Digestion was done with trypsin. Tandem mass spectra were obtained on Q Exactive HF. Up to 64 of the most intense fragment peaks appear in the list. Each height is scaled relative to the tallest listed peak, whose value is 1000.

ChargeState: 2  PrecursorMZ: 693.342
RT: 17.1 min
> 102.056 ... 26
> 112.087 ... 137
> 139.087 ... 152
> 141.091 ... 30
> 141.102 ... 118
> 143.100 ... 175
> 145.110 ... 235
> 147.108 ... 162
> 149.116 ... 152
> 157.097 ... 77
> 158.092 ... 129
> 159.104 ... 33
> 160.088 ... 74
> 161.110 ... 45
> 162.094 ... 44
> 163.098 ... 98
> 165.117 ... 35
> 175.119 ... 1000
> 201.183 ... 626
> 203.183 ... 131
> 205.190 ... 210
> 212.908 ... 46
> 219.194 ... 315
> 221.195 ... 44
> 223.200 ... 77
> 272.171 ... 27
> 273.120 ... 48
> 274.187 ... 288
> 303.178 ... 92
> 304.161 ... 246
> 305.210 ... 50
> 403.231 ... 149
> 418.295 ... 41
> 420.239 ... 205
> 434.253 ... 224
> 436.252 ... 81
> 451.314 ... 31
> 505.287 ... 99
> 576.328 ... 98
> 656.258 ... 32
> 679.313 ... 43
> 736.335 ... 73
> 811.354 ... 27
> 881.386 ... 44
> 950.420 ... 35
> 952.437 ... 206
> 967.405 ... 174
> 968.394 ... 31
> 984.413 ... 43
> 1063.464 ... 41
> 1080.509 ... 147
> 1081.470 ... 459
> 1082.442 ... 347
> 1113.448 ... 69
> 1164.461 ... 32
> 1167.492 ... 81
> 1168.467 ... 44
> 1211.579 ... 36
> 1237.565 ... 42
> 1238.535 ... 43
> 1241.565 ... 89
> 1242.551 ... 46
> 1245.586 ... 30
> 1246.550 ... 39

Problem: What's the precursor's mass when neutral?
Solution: The expression (m/z − 1.00728) × 2 evaluates to 1384.669 Da.

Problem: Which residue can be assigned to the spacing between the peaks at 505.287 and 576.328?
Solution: It works out to 71.041, which fits alanine (A) (residue mass 71.037).

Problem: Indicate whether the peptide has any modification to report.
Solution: Affirmative: an iTRAQ 8-plex tag on the N-terminus.

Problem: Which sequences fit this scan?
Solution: (itraq8)-EAAMGQGFDR - 99%

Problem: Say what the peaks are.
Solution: 175.119 (y1) | 679.313 (y6) | 881.386 (y8) | 952.437 (y9) | 434.253 (b1) | 505.287 (b2) | 576.328 (b3) | 1211.579 (b9) | 158.092 (y1-NH3) | 273.120 (y2-NH3) | 102.056 (Imm-E) | 112.087 (Imm-R-NH3) | 305.210 (tag ion)

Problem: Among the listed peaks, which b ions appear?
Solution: b1, b2, b3 and b9.

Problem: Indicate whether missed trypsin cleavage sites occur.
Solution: Count: 0.

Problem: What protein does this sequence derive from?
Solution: Carnitine O-palmitoyltransferase 2, mitochondrial (A0A3Q1G4W2), residues 555 to 564.

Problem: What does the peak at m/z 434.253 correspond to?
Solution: At m/z 434.253: b1, corresponding to the first residue (E), charge 1+.